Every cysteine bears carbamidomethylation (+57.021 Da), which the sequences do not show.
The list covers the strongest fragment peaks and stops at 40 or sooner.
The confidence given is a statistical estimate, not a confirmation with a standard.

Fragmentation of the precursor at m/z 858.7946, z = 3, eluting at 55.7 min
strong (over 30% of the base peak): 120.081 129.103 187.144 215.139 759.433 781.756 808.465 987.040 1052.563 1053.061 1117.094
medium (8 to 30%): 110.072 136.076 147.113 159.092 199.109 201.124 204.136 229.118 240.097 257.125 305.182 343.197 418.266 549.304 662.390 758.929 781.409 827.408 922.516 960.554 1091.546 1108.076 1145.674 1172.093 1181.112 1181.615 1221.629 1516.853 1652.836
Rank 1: TLQQMEEVVGSVQGKAQVLMLTGK
How sure: confident
PTMs: none
Molecular formula: C110H192N30O36S2
Calculated monoisotopic mass: 2573.3557 Da
Share of listed intensity explained: 69%
Backbone bonds with an ion: 15 of 23
From protein: Tetratricopeptide repeat protein 5 (TTC5, Q8N0Z6)
Location: 53-76
Organism: Homo sapiens
Residues whose order the peaks leave open: T1-L2, E7-V8, G10-Q13, G14-K15, A16-V18
Fragment matches: 129.103 [y(1)-H2O]; 147.113 [y(1)]; 187.144 [a(2)]; 201.124 [y(4)-NH3 2+]; 204.136 [y(2)]; 215.139 [b(2)]; 229.118 [EV internal]; 257.125 [QQ internal]; 305.182 [y(3)]; 343.197 [b(3)]; 418.266 [y(4)]; 549.304 [y(5)]; 662.390 [y(6)]; 758.929 [y(15) 2+]; 759.433 [y(15) 2+ M+1]; 808.465 [y(16) 2+]; 922.516 [y(18) 2+]; 960.554 [y(9)]; 987.040 [y(19) 2+]; 1052.563 [y(20) 2+]; 1053.061 [y(20) 2+ M+1]; 1108.076 [y(21)-NH3 2+]; 1145.674 [y(11)]; 1516.853 [y(15)]

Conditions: This sample is of Homo sapiens origin. Digestion protease: trypsin. Fragmentation was done with HCD.